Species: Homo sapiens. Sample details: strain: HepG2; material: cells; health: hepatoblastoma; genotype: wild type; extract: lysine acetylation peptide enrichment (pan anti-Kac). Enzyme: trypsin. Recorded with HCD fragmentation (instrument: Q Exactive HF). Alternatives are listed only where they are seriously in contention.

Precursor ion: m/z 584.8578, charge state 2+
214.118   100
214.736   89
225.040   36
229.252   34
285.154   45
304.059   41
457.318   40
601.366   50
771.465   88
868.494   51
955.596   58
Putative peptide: VNALK[Acetyl]NLQVK
Est. probability: 0.90
Molecular formula: C52H93N15O15; Precursor error: +3.0 ppm; Explained intensity: 54%; Bond coverage: 4 of 9; From protein: Nucleosome assembly protein 1-like 1 (NAP1L1, P55209); Residues: 78-87; Organism: Homo sapiens; Neutral mass: 1167.701 Da; Order taken from the database: V1-N2, N6-K10
Identified fragments: 214.118 -> b2 | 285.154 -> b3 | 601.366 -> y5 | 771.465 -> y6 | 955.596 -> y8